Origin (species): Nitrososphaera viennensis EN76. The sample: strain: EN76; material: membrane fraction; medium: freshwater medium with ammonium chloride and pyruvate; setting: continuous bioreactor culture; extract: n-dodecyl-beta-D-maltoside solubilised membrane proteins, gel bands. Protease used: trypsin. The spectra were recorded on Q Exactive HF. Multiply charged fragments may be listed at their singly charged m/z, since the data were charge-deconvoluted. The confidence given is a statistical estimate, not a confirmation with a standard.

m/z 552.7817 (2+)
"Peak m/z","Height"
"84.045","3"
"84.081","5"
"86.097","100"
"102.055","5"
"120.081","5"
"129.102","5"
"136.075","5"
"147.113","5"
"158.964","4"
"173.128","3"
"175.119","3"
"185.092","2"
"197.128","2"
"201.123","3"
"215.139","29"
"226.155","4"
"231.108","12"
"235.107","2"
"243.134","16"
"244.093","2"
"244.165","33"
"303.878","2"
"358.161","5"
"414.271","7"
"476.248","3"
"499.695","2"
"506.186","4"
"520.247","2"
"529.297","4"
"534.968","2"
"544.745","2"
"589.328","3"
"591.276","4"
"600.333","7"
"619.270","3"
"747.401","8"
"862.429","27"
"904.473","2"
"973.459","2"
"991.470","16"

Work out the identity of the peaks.
86.10 imm. L/I, 244.17 y(2), 215.14 a(2), 862.43 y(8), 991.47 y(9), 243.13 b(2), 747.40 y(7), 600.33 y(6), 414.27 y(4), 120.08 imm. F, 84.08 imm. K-NH3, 358.16 b(3), 147.11 y(1), 102.06 imm. E, 129.10 y(1)-H2O, 226.16 y(2)-H2O, 529.30 y(5), 84.05 imm. E-H2O, 973.46 y(9)-H2O, 244.09 internal ADG

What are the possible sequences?
IEDFADGLPK
Conf.: 99%

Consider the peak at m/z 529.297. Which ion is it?
m/z: 529.297 | Ion: y(5) | Description: the last 5 residues (DGLPK), charge 1+